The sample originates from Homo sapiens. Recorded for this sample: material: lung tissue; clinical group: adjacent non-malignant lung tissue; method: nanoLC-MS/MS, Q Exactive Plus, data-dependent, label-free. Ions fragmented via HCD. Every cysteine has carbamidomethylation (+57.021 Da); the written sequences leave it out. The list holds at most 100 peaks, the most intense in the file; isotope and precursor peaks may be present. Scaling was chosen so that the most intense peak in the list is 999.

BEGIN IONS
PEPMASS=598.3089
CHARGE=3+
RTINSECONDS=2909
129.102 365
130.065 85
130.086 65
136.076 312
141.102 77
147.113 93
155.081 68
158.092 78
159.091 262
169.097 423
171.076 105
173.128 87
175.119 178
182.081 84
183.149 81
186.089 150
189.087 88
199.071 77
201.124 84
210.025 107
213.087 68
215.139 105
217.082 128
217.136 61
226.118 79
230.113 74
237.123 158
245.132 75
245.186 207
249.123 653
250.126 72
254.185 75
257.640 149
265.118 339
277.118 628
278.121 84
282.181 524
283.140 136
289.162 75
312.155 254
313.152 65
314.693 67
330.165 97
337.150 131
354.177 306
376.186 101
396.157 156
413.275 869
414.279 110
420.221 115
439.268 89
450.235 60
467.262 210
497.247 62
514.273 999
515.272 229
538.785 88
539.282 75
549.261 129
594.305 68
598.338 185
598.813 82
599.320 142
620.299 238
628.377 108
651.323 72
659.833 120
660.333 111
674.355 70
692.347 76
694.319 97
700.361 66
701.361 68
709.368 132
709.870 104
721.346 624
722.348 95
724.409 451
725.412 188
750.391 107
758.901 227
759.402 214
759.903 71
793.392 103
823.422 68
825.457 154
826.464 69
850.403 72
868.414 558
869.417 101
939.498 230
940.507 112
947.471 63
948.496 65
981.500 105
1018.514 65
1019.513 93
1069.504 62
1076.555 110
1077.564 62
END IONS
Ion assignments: 158.092 is y1-NH3+, 175.119 is y1+, 249.123 is a2+, 250.126 is a2+ M+1, 257.640 is y5++, 277.118 is b2+, 278.121 is b2+ M+1, 283.140 is PQG internal, 289.162 is y3+, 313.152 is NTP internal, 376.186 is b3+, 497.247 is y5-NH3+, 514.273 is y5+, 515.272 is y5+ M+1, 538.785 is y10++, 539.282 is y10++ M+1, 594.305 is y11-NH3++, 651.323 is y12-NH3++, 659.833 is y12++, 660.333 is y12++ M+1, 700.361 is y13-H2O++, 709.368 is y13++, 709.870 is y13++ M+1, 724.409 is y7+, 725.412 is y7+ M+1, 750.391 is y14-NH3++, 758.901 is y14++, 759.402 is y14++ M+1, 759.903 is y14++ M+2, 823.422 is y15++, 825.457 is y8+, 826.464 is y8+ M+1, 939.498 is y9+, 940.507 is y9+ M+1, 1069.504 is b9+, 1076.555 is y10+, 1077.564 is y10+ M+1
Plausible peptides:
1. FEVVNQHNTPIPQGGR (0.99)
Chemical formula: C78H121N25O24
Monoisotopic mass: 1791.9016 Da
Precursor mass error: +1.8 ppm
Matched intensity: 39%
Bond coverage: 11 of 15
Protein: Protein transport protein Sec23B (SEC23B, Q15437)
Residues: 463-478
Taxon: Homo sapiens
Residues the ladder does not order: N5-Q6, P10-I11, P12-Q13